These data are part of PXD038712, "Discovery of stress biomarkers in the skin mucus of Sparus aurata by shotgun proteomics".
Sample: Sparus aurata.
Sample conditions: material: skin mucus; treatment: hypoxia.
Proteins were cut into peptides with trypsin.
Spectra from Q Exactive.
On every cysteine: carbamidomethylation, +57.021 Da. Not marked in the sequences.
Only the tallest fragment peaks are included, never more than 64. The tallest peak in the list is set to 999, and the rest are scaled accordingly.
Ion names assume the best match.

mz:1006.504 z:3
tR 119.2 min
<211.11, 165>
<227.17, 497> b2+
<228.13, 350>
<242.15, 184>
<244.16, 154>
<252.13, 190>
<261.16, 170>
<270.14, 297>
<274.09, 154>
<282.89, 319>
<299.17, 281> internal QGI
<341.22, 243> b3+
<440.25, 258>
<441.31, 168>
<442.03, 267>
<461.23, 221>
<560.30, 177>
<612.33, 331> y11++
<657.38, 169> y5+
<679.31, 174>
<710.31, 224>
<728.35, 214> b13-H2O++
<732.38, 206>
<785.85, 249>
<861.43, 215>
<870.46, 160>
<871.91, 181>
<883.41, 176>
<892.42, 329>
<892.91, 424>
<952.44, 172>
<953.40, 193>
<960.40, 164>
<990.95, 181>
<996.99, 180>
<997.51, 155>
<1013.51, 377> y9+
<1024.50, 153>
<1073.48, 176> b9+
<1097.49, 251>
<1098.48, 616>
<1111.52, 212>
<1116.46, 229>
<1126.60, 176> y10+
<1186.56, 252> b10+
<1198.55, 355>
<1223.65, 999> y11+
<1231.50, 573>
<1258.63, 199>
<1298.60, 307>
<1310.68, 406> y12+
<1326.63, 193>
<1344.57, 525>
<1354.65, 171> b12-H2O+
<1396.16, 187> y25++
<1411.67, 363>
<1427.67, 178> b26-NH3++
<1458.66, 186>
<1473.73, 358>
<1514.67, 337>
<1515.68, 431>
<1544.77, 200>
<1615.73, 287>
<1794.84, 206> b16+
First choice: LINYCHSQGISVTAYSPLGSPDRPWAK
ID confidence: probable
Monoisotopic mass: 3016.4865 Da | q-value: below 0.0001 | Source protein: aldose reductase (AKR1B1, A0A671YI04) | Residues: 212-238 | Order not shown by the fragments: Y4-G9, S11-Y15, G19-D22, R23-K27